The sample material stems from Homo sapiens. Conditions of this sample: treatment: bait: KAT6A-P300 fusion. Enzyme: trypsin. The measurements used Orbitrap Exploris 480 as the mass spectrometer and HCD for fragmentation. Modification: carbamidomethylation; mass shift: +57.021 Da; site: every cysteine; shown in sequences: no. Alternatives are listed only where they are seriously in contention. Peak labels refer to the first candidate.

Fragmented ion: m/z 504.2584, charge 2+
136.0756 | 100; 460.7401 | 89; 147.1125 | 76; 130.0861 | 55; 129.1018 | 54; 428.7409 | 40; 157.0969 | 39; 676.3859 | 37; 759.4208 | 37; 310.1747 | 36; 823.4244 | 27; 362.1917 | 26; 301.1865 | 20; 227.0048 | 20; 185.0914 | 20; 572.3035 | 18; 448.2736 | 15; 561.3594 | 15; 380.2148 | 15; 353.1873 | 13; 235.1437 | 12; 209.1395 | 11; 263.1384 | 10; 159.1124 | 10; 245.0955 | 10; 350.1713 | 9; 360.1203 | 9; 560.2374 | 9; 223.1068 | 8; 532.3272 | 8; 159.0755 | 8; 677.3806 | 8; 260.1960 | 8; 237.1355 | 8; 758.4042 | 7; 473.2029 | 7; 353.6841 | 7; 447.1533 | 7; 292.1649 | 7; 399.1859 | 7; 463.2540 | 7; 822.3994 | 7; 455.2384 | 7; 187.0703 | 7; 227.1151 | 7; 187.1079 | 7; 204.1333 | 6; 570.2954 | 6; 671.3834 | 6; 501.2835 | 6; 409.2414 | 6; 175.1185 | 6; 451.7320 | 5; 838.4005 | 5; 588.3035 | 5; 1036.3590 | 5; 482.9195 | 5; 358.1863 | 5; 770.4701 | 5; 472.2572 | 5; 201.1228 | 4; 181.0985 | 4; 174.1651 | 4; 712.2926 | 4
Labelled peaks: y1 (147.1125); y2 (260.1960); y4 (448.2736); y5 (561.3594); y6 (676.3859); y7 (823.4244); y8^2 (460.7401); b2 (185.0914); b4 (447.1533); b5 (560.2374); y1-18 (129.1018); y1-17 (130.0861); y7-64 (759.4208); y8-64^2 (428.7409); y8-18^2 (451.7320); a2 (157.0969); precursor-64^2 (472.2572); internal-PM[Oxidation]D (360.1203); internal-PM[Oxidation]DL (473.2029)
Shortlist:
1. SPM[Oxidation]DLSTIK - very strong, 99%
PTMs: oxidation on M3; Formula: C42H74N10O16S; Precursor error: +1.7 ppm; Cleavages seen: 7 of 8; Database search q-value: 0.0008